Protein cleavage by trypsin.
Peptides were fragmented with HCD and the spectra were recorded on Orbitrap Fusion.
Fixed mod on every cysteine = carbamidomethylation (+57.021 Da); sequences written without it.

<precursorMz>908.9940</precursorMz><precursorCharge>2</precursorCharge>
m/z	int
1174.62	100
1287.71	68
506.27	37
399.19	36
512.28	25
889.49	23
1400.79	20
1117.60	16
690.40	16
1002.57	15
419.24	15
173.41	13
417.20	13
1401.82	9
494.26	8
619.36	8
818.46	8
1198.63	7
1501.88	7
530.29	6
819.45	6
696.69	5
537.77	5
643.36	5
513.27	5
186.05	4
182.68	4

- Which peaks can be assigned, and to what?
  [(419.24, "y(3)"), (506.27, "y(4)"), (619.36, "y(5)"), (690.40, "y(6)"), (818.46, "y(7)"), (889.49, "y(8)"), (1002.57, "y(9)"), (1117.60, "y(10)"), (1174.62, "y(11)"), (1287.71, "y(12)"), (1400.79, "y(13)"), (417.20, "b(4)"), (530.29, "b(5)"), (643.36, "b(6)"), (1198.63, "b(12)"), (399.19, "b(4)-H2O"), (512.28, "b(5)-H2O")]

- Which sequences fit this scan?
  DSLTILGDLAQAISPFR (99%)

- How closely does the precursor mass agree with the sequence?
  The m/z should be 908.9938 in theory, so the error is +0.2 ppm.

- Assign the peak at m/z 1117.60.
  Ion: y(10). m/z: 1117.60. Corresponds to the last 10 residues (DLAQAISPFR), charge 1+.

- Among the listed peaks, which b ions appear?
  b4, b5, b6 and b12.

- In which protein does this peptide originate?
  Helicase IV (helD, A0A0D8FYP0), residues 533 to 549.